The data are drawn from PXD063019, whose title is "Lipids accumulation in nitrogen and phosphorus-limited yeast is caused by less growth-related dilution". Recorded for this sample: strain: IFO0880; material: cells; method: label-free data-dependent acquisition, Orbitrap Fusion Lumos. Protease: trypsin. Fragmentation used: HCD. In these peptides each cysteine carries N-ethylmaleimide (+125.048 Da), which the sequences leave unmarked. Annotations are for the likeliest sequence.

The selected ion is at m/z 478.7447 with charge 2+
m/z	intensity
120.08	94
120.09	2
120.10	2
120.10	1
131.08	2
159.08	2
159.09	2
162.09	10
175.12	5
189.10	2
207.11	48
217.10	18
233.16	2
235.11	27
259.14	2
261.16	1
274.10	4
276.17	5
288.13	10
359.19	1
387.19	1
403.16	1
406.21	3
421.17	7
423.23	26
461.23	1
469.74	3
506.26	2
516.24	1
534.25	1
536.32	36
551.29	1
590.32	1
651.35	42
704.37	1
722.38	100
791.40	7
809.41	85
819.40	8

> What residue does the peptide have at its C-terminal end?
R, that is, arginine.

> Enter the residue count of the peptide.
Its length is 8 residues.

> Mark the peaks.
mz,ion
175.12,y(1) +R
276.17,y(2) +T
423.23,y(3) +F
536.32,y(4) +I
651.35,y(5) +D
722.38,y(6) +A
809.41,y(7) +S
235.11,b(2) +FS
421.17,b(4) +AD
534.25,b(5) +I
259.14,y(2)-NH3
406.21,y(3)-NH3
704.37,y(6)-H2O
791.40,y(7)-H2O
217.10,b(2)-H2O
288.13,b(3)-H2O
403.16,b(4)-H2O
516.24,b(5)-H2O
207.11,a(2)
506.26,a(5)
469.74,prec-H2O(2+)
131.08,SA-CO internal
159.08,SA internal
233.16,IF-CO internal
261.16,IF internal
274.10,SAD internal
387.19,SADI internal
120.08,immonium F

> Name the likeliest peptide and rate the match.
1) FSADIFTR, 99%

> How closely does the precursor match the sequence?
Taking 478.7454 as the calculated m/z, the error equals -1.6 ppm.